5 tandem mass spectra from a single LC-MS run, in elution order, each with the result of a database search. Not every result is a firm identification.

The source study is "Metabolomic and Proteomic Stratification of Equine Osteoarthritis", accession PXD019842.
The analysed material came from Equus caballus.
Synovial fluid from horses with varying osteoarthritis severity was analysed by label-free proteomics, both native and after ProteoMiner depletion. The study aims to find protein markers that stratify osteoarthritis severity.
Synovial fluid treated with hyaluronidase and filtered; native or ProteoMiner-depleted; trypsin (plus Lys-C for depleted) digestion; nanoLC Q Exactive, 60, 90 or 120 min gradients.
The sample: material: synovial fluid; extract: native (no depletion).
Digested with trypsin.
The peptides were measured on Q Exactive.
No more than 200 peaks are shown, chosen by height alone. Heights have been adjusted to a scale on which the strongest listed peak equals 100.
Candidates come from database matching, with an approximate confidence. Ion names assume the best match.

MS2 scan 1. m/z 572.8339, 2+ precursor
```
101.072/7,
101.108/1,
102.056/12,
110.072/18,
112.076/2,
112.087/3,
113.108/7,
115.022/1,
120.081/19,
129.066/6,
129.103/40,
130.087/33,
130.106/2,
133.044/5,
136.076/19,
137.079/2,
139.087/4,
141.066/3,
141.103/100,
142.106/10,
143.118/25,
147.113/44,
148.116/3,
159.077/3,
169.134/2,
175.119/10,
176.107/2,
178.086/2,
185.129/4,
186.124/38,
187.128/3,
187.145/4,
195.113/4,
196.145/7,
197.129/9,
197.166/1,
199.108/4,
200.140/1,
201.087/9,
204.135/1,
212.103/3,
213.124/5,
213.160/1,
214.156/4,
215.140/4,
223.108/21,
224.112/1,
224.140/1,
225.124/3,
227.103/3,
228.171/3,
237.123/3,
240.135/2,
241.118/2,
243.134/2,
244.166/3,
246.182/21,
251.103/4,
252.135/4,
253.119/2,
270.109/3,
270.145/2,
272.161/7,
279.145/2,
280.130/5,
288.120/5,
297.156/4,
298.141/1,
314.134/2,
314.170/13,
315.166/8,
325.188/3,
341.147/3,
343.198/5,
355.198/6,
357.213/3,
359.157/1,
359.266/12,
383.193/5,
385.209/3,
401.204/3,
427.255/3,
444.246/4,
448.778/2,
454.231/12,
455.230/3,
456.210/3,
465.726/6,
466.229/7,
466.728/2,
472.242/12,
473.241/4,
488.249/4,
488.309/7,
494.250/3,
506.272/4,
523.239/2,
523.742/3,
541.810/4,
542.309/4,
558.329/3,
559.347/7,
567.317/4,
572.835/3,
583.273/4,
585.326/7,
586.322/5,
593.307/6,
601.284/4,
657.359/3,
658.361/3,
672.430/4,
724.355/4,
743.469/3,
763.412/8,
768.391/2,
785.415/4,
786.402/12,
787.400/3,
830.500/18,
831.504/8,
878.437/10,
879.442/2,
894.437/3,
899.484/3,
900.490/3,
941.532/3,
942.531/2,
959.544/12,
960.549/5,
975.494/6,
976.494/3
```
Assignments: y1 at 147.113; y2 at 246.182; y3 at 359.266; y4 at 488.309; y5 at 559.347; y6 at 672.430; y7 at 743.469; y8 at 830.500; b2 at 315.166; b5 at 586.322; b6 at 657.359; b7 at 786.402; b8 at 899.484; y1-H2O at 129.103; y1-NH3 at 130.087; y2-H2O at 228.171; y9-NH3 at 941.532; b2-H2O at 297.156; b2-NH3 at 298.141; b4-NH3 at 456.210; b7-H2O at 768.391; a5 at 558.329; parent++ at 572.835; int. SAL at 272.161; int. LAE at 314.170; int. SALA at 343.198; int. ALAE at 385.209; int. LAEL at 427.255; immonium Q at 101.072; immonium K at 101.108; immonium E at 102.056; y1-H2O iso1 at 130.106; y1 iso1 at 148.116; b7 iso1 at 787.400; y8 iso1 at 831.504; b8 iso1 at 900.490; y9-NH3 iso1 at 942.531
Shortlist:
1. K[Carboxymethyl]QSALAELVK [fair]
Neutral mass: 1143.653 Da

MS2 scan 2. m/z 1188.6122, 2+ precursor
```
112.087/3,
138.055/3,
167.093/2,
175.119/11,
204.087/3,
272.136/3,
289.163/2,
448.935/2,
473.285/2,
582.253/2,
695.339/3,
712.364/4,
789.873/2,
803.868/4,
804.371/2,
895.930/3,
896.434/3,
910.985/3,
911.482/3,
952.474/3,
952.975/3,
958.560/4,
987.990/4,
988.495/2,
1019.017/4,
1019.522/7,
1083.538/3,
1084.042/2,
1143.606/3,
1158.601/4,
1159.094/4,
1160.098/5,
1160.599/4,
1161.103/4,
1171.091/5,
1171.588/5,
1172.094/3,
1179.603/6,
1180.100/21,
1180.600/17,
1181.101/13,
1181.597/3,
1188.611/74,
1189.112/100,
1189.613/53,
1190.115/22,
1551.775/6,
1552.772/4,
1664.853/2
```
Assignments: y1 at 175.119; y2 at 289.163; y4 at 473.285; y13 at 1551.775; y14 at 1664.853; y15++ at 910.985; y17++ at 1019.017; y18++ at 1083.538; b6 at 712.364; b13++ at 803.868; b15++ at 895.930; b16++ at 952.474; b17++ at 987.990; y2-NH3 at 272.136; b6-NH3 at 695.339; parent-H2O++ at 1179.603; parent-NH3++ at 1180.100; parent++ at 1188.611; immonium R-NH3 at 112.087; b13++ iso1 at 804.371; b15++ iso1 at 896.434; y15++ iso1 at 911.482; b16++ iso1 at 952.975; b17++ iso1 at 988.495; y17++ iso1 at 1019.522; y18++ iso1 at 1084.042; parent-NH3++ iso1 at 1180.600; parent-NH3++ iso2 at 1181.101; parent-NH3++ iso3 at 1181.597; parent++ iso1 at 1189.112; parent++ iso2 at 1189.613; parent++ iso3 at 1190.115; y13 iso1 at 1552.772
Shortlist:
1. LPESERLPC[Carbamidomethyl]SENH[Carbamidomethyl]LALALNR [tentative]
2. LPESERLPC[Carbamidomethyl]SE[Carbamidomethyl]NHLALALNR [speculative]
Neutral mass: 2375.210 Da

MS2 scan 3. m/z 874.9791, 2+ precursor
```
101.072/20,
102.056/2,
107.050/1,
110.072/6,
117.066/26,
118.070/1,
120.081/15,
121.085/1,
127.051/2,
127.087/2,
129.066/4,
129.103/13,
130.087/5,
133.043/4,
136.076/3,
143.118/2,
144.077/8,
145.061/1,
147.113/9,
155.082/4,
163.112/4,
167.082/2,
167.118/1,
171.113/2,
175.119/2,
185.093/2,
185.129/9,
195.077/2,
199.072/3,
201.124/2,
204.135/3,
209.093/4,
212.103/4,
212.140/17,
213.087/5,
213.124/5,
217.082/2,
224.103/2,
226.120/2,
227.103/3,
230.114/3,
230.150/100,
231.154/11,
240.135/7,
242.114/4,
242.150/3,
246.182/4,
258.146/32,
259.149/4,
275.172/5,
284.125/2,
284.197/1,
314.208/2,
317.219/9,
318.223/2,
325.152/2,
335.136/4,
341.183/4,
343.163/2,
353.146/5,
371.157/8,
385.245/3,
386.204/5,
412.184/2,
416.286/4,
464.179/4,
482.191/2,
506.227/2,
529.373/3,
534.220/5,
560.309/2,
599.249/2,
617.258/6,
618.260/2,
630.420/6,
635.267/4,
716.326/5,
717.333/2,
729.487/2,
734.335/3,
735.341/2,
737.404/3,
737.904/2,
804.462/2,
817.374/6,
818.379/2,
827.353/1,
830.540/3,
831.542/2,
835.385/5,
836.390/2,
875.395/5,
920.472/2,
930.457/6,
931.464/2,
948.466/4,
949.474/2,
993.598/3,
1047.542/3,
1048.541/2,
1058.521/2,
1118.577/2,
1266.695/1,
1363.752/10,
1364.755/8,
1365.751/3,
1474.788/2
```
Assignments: y1 at 147.113; y2 at 246.182; y3 at 317.219; y4 at 416.286; y5 at 529.373; y6 at 630.420; y7 at 729.487; y8 at 830.540; y9 at 993.598; y12 at 1266.695; y13 at 1363.752; b1 at 145.061; b2 at 258.146; b3 at 386.204; y1-H2O at 129.103; y1-NH3 at 130.087; y14-NH3 at 1474.788; y14-H2O++ at 737.404; b2-H2O at 240.135; a1 at 117.066; a2 at 230.150; int. PG-CO at 127.087; int. VA-CO at 143.118; int. PG at 155.082; int. VA at 171.113; int. SE-H2O at 199.072; int. TV at 201.124; int. SE at 217.082; int. PGS-H2O at 224.103; int. QP at 226.120; int. PGS at 242.114; int. LQ at 242.150; int. LVA at 284.197; int. VTL at 314.208; int. PGSE at 371.157; int. TLVA at 385.245; int. PGSEY at 534.220; int. PGSEYT at 635.267; immonium Q at 101.072; immonium E at 102.056; immonium Y at 136.076; a1 iso1 at 118.070; a2 iso1 at 231.154; b2 iso1 at 259.149; y3 iso1 at 318.223; y14-H2O++ iso1 at 737.904; y8 iso1 at 831.542; y13 iso1 at 1364.755; y13 iso2 at 1365.751
Shortlist:
1. [Carbamidomethyl]-SLQPGSEYTVTLVAVK [fair]
Neutral mass: 1747.944 Da

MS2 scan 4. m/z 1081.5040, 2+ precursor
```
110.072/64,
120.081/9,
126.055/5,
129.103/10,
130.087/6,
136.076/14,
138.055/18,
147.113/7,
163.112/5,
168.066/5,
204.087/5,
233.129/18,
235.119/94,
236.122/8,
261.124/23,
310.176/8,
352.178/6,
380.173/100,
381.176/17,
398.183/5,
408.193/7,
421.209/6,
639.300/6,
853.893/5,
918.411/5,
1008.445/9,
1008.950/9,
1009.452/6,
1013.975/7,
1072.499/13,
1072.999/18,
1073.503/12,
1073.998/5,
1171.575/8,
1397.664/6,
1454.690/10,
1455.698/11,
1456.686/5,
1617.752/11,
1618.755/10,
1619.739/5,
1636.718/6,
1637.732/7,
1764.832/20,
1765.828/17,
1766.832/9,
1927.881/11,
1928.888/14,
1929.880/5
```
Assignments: y1 at 147.113; y2 at 310.176; y9 at 1171.575; y11 at 1397.664; y12 at 1454.690; y13 at 1617.752; y14 at 1764.832; y15 at 1927.881; b2 at 235.119; b3 at 398.183; b16++ at 1008.445; y1-H2O at 129.103; y1-NH3 at 130.087; y3-H2O at 421.209; b3-H2O at 380.173; parent-H2O++ at 1072.499; int. PY-CO at 233.129; int. PY at 261.124; int. PYF at 408.193; immonium H at 110.072; immonium F at 120.081; immonium Y at 136.076; b2 iso1 at 236.122; b3-H2O iso1 at 381.176; b16++ iso1 at 1008.950; b16++ iso2 at 1009.452; parent-H2O++ iso1 at 1072.999; parent-H2O++ iso2 at 1073.503; parent-H2O++ iso3 at 1073.998; y12 iso1 at 1455.698; y13 iso1 at 1618.755; y14 iso1 at 1765.828; y14 iso2 at 1766.832; y15 iso1 at 1928.888; y15 iso2 at 1929.880
Shortlist:
1. HPYFYGPELLFHAEEYK with a sodium ion in place of a proton (+21.982 Da) (unlocalised) [good]
Protein match: Albumin (ALB, P35747)
Taxon: Equus caballus
Neutral mass: 2160.993 Da

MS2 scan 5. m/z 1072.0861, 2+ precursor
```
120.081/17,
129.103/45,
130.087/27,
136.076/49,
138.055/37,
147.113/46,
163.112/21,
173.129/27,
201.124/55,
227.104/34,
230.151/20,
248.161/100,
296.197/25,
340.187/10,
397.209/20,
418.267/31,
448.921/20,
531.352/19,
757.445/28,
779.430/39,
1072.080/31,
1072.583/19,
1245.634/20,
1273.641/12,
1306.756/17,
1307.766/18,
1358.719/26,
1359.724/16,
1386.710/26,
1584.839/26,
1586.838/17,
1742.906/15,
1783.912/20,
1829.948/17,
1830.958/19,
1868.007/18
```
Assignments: y1 at 147.113; y2 at 248.161; y4 at 418.267; y5 at 531.352; y7 at 757.445; y14 at 1584.839; y16 at 1742.906; y17 at 1829.948; b2 at 201.124; b12 at 1273.641; b13 at 1386.710; y1-H2O at 129.103; y1-NH3 at 130.087; y2-H2O at 230.151; b3-H2O at 296.197; a2 at 173.129; a12 at 1245.634; a13 at 1358.719; parent++ at 1072.080; int. PE at 227.104; int. LPE at 340.187; int. PELG at 397.209; immonium Y at 136.076; parent++ iso1 at 1072.583; a13 iso1 at 1359.724; y17 iso1 at 1830.958
Shortlist:
1. LSISGTYDLTSILPELGITK + a sodium ion in place of a proton (+21.982 Da) (site open) [good]
Neutral mass: 2142.158 Da